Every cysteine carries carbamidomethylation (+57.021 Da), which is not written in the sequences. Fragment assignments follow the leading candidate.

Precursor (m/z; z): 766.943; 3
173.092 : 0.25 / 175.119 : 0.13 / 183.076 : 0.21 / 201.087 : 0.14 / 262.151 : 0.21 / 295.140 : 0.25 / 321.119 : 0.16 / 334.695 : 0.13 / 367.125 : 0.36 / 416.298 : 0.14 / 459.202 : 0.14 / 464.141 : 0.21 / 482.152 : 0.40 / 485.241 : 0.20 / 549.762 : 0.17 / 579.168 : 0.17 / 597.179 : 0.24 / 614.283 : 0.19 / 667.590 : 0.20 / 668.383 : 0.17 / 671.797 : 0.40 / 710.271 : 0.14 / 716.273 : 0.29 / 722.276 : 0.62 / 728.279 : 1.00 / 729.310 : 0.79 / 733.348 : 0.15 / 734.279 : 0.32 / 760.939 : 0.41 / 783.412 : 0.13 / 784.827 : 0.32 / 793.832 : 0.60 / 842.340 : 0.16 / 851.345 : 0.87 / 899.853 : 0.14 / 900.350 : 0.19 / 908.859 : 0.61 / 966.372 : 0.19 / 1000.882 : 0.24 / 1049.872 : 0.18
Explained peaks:
175.119	y1 +R
416.298	y3 +KL
668.383	y5 +HD
334.695	y5²⁺
783.412	y6 +D
485.241	y8²⁺ +AD
549.762	y9²⁺ +E
614.283	y10²⁺ +E
671.797	y11²⁺ +D
729.310	y12²⁺ +D
793.832	y13²⁺ +E
851.345	y14²⁺ +D
908.859	y15²⁺ +D
966.372	y16²⁺ +D
1049.872	y17²⁺ +S[+79.9663]
201.087	b2 +EA
784.827	y13-H2O²⁺
842.340	y14-H2O²⁺
899.853	y15-H2O²⁺
900.350	y15-NH3²⁺
1000.882	y17-H3PO4²⁺
183.076	b2-H2O
173.092	a2
734.279	p-H3PO4³⁺
760.939	p-H2O³⁺
Candidate: EAS[+79.9663]DDDEDDEEADDHDKLR - secure
Monoisotopic mass: 2297.8081 Da | Backbone bonds with an ion: 14 of 18 | Precursor neutral mass: 2297.807 Da | Stretches of unproven order: E1-A2, A12-D13, H15-D16, K17-L18

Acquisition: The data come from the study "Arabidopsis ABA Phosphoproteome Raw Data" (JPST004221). Sample species: Arabidopsis thaliana. Experimental condition: strain: Col-0; genotype: wild type; material: root; treatment: abscisic acid (ABA); dose: 50 µM; time: 0 min; extract: phosphopeptide enrichment (HAMMOC). The peptides come from proteins digested with trypsin. Setup: Q Exactive, HCD.